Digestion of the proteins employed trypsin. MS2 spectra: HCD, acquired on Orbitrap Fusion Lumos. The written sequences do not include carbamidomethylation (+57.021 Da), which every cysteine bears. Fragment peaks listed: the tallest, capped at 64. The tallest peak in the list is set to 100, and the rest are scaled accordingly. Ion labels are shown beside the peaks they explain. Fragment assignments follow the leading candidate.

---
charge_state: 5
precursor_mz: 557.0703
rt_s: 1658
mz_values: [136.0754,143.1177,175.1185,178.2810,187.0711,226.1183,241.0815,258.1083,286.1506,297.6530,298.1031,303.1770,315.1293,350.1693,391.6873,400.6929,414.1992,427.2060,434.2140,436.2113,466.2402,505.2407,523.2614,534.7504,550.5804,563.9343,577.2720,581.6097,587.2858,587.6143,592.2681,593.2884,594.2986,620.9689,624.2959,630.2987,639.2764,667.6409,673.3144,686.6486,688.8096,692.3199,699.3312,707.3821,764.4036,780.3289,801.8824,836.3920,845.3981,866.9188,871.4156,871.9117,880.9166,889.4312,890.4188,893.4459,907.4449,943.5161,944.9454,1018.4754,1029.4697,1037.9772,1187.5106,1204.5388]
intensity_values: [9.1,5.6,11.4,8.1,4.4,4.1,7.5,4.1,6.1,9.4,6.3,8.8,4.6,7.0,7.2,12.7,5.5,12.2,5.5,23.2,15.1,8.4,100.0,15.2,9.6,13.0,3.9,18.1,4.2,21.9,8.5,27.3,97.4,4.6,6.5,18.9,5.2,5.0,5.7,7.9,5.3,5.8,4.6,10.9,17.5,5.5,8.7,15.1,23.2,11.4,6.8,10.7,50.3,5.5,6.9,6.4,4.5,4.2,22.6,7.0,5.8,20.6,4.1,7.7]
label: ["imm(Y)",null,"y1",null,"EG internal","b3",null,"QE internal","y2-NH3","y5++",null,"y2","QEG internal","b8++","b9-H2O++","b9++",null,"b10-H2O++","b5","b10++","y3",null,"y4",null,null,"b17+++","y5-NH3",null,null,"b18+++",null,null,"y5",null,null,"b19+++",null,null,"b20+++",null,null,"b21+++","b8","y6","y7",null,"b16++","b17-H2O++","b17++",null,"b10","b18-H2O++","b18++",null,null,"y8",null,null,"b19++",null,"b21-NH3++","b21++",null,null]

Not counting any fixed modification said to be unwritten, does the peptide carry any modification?
Negative.

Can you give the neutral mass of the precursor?
With 1.00728 as the proton mass, (m/z − 1.00728) × 5 = 2780.315 Da.

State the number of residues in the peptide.
Residues: 27.

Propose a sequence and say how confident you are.
AGPAHAGHTAPMRPSYSAQEGLAGYQR (99%)